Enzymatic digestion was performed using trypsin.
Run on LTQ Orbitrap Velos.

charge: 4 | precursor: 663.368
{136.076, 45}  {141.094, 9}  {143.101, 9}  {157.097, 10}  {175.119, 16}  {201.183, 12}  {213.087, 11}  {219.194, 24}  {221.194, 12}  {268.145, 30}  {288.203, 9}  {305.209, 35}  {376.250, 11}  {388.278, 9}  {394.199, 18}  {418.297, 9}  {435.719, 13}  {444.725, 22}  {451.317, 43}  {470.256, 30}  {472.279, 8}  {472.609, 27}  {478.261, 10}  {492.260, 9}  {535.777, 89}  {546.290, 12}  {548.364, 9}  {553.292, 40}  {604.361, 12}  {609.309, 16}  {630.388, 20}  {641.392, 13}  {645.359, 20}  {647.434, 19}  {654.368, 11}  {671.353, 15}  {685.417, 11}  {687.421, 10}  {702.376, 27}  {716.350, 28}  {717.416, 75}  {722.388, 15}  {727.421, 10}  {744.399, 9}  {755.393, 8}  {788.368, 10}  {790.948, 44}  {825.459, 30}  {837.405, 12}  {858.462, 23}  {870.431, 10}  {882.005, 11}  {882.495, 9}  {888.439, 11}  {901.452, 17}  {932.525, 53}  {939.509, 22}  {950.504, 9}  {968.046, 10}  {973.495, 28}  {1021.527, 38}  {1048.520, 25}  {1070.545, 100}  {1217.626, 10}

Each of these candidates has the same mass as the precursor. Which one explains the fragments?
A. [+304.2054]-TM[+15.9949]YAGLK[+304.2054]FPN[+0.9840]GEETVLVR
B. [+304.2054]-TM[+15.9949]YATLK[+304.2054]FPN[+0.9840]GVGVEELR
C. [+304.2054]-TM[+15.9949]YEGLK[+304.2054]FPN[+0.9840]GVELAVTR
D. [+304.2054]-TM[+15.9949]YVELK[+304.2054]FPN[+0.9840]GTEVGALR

Candidate B, [+304.2054]-TM[+15.9949]YATLK[+304.2054]FPN[+0.9840]GVGVEELR.

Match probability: 99%
Peak assignments: 175.119 (y1) | 288.203 (y2) | 546.290 (y4) | 645.359 (y5) | 702.376 (y6) | 858.462 (y8) | 973.495 (y9) | 1070.545 (y10) | 535.777 (y10^2) | 1217.626 (y11) | 609.309 (y11^2) | 825.459 (y12^2) | 882.005 (y13^2) | 932.525 (y14^2) | 968.046 (y15^2) | 553.292 (b2) | 716.350 (b3) | 888.439 (b5) | 717.416 (b7^2) | 790.948 (b8^2) | 870.431 (b5-H2O) | 157.097 (internal GV) | 213.087 (internal PN[+0.9840]) | 647.434 (internal TLK[+304.2054]) | 136.076 (imm Y)